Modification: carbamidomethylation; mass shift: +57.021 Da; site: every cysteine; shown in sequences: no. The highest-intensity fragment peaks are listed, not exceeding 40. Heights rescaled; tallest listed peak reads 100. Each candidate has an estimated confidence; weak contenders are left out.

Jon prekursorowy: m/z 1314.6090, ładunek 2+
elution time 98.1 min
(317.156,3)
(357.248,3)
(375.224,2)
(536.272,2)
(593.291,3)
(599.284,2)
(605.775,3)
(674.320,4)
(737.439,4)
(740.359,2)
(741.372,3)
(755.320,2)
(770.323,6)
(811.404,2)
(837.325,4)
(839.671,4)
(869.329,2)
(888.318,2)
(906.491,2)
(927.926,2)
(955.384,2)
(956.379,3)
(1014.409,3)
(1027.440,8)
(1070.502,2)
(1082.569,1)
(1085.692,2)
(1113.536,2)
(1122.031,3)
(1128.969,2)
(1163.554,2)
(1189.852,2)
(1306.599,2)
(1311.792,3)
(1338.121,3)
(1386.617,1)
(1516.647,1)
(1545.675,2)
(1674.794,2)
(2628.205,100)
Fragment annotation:
  2628.205 parent
  770.323 b7
  593.291 y5
  956.379 b9
  536.272 y4
  740.359 y6
  1113.536 y10
  811.404 y7
  1386.617 b13
Proposed peptide: DGMGVFYDAGLLFESNTAFGTPYR
Conf.: 0.90
PTMs: none
Elemental formula: C120H170N28O37S
Calculated monoisotopic mass: 2627.2002 Da
Backbone bonds with an ion: 8 of 23
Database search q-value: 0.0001
Neutral mass: 2627.203 Da

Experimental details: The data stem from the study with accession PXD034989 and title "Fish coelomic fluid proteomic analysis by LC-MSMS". Proteolysis was carried out with trypsin. Spectra were acquired on timsTOF Pro.